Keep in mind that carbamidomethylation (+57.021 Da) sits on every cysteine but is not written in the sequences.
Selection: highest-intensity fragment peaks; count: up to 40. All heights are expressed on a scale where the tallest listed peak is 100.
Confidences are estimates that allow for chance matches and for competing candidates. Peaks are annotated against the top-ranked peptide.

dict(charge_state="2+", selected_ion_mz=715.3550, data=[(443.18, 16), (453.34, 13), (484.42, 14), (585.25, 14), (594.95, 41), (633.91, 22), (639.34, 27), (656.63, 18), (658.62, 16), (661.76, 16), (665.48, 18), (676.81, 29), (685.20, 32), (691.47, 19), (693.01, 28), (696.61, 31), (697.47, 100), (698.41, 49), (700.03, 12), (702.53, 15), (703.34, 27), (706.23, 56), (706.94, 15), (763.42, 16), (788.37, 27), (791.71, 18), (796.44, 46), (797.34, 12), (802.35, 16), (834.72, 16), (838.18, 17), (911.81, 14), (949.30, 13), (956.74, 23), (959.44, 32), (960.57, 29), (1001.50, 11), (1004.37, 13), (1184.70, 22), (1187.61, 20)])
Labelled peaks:
| m/z | ion |
|---|---|
| 443.18 | a4+ |
| 453.34 | b4-H2O+ |
| 691.47 | b6+ |
| 706.23 | precursor-H2O++ |
| 796.44 | y7+ |
| 797.34 | y7+ M+1 |
| 959.44 | y8+ |
| 1187.61 | y10+ |
Rank 1: EIDLYGFQGLM[Oxidation]K
Confidence: 0.90
Also possible: none in contention
Bonds covered: 4 of 11 | From protein: 2-carboxy-D-arabinitol-1-phosphatase (KP509_26G038700, A0A8T2RLU1) | Organism: Ceratopteris richardii | Observed mass: 1428.695 Da | Residues the ladder does not order: E1-I2, D3-L4, F7-K12

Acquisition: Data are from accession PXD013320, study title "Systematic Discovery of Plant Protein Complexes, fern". Biological source: Ceratopteris richardii. Native protein complexes of fern (Ceratopteris richardii) frond extract were separated by size exclusion chromatography to profile co-fractionating proteins. Runs are consecutive fractions of a single separation, with no treatment comparison. Sample details: run type: fraction series; material: frond extract; extract: native extract, size exclusion chromatography. Cleavage enzyme: trypsin. Instrument: Orbitrap Fusion. The fragment scans are low resolution (about ±0.5 m/z).